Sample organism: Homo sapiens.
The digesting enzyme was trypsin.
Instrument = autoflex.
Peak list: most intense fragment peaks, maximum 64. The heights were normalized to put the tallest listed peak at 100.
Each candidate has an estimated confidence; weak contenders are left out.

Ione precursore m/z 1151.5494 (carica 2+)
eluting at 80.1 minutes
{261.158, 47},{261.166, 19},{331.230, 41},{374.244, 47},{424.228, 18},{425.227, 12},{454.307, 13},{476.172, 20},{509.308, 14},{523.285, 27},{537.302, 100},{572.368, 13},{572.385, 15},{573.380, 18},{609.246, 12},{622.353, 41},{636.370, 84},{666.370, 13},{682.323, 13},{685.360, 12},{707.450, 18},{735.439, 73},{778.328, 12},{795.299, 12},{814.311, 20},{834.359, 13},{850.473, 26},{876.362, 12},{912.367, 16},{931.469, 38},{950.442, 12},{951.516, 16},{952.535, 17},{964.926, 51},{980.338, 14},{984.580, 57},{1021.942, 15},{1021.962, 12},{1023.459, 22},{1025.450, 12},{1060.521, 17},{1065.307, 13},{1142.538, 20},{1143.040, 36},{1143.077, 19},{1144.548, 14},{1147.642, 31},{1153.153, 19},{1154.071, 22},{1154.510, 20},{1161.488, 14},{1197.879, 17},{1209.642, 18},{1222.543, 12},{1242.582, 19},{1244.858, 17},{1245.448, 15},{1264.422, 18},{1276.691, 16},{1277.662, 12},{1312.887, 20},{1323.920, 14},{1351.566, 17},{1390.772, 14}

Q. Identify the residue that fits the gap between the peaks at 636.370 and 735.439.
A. The peaks are 99.069 apart, matching valine (V) with residue mass 99.068.

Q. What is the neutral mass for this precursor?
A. Take the m/z, subtract 1.00728, multiply what remains by 2, and you get 2301.084 Da.

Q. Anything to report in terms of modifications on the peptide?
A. Modified: yes (carbamidomethylation on C9).

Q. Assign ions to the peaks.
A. b2 = 261.158, y3 = 331.230, b3 = 374.244, a4 = 509.308, int FLYV = 523.285, b4 = 537.302, y5 = 572.368, b5 = 636.370, b6 = 735.439, b7 = 850.473, y8 = 931.469, b8 = 951.516, y16^2+ = 964.926, y9 = 1060.521, precursor-18^2+ = 1142.538, precursor-17^2+ = 1143.040, b10 = 1242.582, y11 = 1351.566

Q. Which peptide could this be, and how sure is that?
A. IFLYVVDTC[Carbamidomethyl]MEDEDLQALK
ID confidence: 0.99
Other possibilities: -

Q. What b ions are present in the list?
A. b2, b3, b4, b5, b6, b7, b8 and b10.

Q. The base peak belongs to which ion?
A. m/z 537.302 represents b4, namely the first 4 residues (IFLY), charge 1+.

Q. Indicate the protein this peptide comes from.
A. Protein transport protein Sec23A (SEC23A, Q15436), residues 130 to 148.